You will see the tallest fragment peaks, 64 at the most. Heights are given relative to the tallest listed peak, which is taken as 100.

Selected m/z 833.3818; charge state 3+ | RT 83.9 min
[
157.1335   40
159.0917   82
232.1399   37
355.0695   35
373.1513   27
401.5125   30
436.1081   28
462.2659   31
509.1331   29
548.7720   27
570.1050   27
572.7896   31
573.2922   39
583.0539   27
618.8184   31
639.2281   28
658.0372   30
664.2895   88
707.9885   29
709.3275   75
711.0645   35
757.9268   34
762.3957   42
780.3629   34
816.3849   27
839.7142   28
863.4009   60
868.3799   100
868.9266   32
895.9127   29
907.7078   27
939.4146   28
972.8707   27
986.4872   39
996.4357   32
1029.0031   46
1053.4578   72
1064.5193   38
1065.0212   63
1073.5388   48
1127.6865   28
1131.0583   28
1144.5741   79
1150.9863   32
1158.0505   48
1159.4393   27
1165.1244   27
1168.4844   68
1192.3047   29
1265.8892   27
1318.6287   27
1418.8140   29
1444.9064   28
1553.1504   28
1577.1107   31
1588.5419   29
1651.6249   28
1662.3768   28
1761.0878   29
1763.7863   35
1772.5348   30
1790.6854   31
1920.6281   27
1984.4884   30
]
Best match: AEAAAHGTPGPLAWDGGAGFTSEDGR [90%]
Elemental formula: C107H156N32O38
Intensity explained: 37%
Cleavages seen: 11 of 25
From protein: Fe-hydrogenase (hyd1, Q9FYU1)
Position in protein: 354-379
Order not fixed by the main ion series: A1-T8, P9-G10, P11-L12, G19-F20, T21-D24, G25-R26
Peak assignments:
ion	m/z
y2	232.1399
y6	664.2895
y8	868.3799
y9	939.4146
y10	996.4357
y11	1053.4578
y12	1168.4844
b8	709.3275
b10	863.4009
b12	1073.5388
b13	1144.5741
b13 2+	572.7896
b17 2+	780.3629
internal AWD	373.1513
immonium W	159.0917
b13 2+ isotope	573.2922

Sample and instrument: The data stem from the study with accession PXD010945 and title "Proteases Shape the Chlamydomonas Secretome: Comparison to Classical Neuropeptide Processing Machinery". In terms of species, the sample is from Chlamydomonas reinhardtii. Recorded for this sample: material: soluble secretome of mating gametes; extract: SDS-PAGE gel slice, tryptic digest. For digestion, trypsin was used. Data acquired on Orbitrap Fusion.